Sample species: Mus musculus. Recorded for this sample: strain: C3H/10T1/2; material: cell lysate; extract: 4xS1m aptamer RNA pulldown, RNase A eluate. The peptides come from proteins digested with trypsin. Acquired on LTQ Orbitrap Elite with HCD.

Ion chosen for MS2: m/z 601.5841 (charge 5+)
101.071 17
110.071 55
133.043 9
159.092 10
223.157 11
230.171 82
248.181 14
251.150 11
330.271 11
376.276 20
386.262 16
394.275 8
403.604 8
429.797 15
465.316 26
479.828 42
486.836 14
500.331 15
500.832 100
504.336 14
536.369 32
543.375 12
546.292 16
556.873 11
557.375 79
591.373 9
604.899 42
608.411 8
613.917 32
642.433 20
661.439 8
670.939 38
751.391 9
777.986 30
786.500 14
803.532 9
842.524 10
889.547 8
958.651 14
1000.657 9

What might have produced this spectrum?
[TMT6plex]-SK[TMT6plex]LAAAILGGVDQIHIK[TMT6plex]PGAK[TMT6plex]
ID confidence: 98%
Runners-up: n/a

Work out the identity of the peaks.
500.832 b_6(2+), 230.171 whole tag, 557.375 b_7(2+), 110.071 imm. H, 604.899 y_7(2+), 479.828 y_5(2+), 670.939 b_10(2+), 536.369 y_6(2+), 613.917 b_8(2+), 777.986 b_12(2+), 465.316 b_5(2+), 642.433 b_9(2+), 376.276 y_1, 101.071 imm. Q, 429.797 b_4(2+), 504.336 y_3, 958.651 y_5, 223.157 internal-IH-CO, 251.150 internal-IH, 1000.657 b_6, 661.439 y_8(2+), 608.411 internal-HIK[TMT6plex], 394.275 b_3(2+), 403.604 y_7(3+), 889.547 y_13(2+)

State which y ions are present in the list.
y1, y3, y5, y6, y7, y8 and y13.